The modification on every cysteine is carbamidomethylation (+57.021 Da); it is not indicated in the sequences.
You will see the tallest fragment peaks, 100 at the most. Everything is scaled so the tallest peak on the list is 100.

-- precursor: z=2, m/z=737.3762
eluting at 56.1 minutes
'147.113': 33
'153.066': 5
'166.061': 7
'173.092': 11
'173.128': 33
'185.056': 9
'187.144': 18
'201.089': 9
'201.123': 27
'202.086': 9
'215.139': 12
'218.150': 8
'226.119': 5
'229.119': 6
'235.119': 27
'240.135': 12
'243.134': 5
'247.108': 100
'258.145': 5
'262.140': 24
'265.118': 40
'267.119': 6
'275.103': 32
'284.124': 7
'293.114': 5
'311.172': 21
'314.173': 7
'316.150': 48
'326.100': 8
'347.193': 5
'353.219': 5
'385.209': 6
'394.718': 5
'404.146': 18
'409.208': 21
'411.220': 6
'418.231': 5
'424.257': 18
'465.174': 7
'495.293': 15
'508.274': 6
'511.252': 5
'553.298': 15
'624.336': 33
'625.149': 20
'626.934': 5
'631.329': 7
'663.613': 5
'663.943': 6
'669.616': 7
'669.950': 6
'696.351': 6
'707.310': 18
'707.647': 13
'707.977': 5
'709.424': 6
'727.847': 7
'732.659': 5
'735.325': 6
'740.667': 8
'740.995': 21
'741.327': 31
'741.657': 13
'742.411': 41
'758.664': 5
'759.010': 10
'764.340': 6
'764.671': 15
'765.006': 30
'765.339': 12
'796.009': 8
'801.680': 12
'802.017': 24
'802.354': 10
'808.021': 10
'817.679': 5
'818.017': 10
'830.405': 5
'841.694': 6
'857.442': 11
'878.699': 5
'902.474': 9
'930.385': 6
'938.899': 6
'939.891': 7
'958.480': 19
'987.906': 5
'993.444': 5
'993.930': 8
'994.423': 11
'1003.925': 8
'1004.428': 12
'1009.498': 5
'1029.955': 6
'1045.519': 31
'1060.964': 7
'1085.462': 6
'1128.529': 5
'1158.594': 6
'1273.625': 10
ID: SLDLSTDPNLAAEK (prob. 99%)
PTMs: none | Explained intensity: 22% | Measured neutral mass: 1472.738 Da | Residues whose order the peaks leave open: S1-L2, P8-L10, A12-E13
Peak annotations: 147.113 is y1, 173.128 is a2, 201.123 is b2, 258.145 is y2-H2O, 316.150 is b3, 347.193 is y3, 385.209 is LAAE internal, 411.220 is b4-H2O, 418.231 is y4, 742.411 is y7, 857.442 is y8, 958.480 is y9, 1045.519 is y10, 1158.594 is y11, 1273.625 is y12

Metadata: The sample derives from Bos taurus. The sample: material: testes parenchyma. Protein digestion was performed with trypsin. Instrument: Q Exactive; fragmentation: HCD.